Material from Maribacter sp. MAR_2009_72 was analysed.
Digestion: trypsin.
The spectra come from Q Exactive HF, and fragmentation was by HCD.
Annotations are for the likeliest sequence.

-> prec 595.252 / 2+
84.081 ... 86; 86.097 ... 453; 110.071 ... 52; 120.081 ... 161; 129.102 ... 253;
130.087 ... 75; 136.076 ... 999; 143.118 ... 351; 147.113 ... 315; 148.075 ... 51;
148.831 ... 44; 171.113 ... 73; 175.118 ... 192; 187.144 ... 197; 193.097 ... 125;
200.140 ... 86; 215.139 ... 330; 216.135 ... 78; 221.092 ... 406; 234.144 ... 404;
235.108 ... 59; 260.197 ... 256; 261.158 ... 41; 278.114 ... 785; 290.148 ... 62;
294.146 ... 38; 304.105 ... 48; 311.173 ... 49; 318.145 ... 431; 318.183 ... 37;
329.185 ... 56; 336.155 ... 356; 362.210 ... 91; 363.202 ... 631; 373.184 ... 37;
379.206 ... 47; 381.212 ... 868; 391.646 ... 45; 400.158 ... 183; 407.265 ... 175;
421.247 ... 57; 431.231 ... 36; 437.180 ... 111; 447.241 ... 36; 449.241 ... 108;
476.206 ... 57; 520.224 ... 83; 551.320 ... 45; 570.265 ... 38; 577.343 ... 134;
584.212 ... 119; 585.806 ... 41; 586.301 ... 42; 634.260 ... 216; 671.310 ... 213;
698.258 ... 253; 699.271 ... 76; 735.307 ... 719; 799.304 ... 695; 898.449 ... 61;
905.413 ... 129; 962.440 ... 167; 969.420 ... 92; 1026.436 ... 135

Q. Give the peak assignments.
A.
| m/z | ion |
|---|---|
| 175.12 | y1 +R |
| 290.15 | y2 +D |
| 437.18 | y3 +M[Oxidation] |
| 584.21 | y4 +M[Oxidation] |
| 698.26 | y5 +N |
| 799.30 | y6 +T |
| 400.16 | y6 2+ |
| 969.42 | y8 +GI |
| 1026.44 | y9 +G |
| 221.09 | b2 +YG |
| 278.11 | b3 +G |
| 634.26 | y5-CH4SO |
| 391.65 | y6-NH3 2+ |
| 905.41 | y8-CH4SO |
| 476.21 | y8-H2O 2+ |
| 962.44 | y9-CH4SO |
| 373.18 | b4-H2O |
| 735.31 | b7-H2O |
| 193.10 | a2 |
| 143.12 | int. GI-CO |
| 171.11 | int. GI |
| 187.14 | int. IT-CO |
| 215.14 | int. IT |
| 86.10 | immonium L/I |
| 136.08 | immonium Y |

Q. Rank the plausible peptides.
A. YGGITNM[Oxidation]M[Oxidation]DR (99%)

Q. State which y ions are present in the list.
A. y1, y2, y3, y4, y5, y6, y8 and y9.

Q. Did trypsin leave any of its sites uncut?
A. It has none.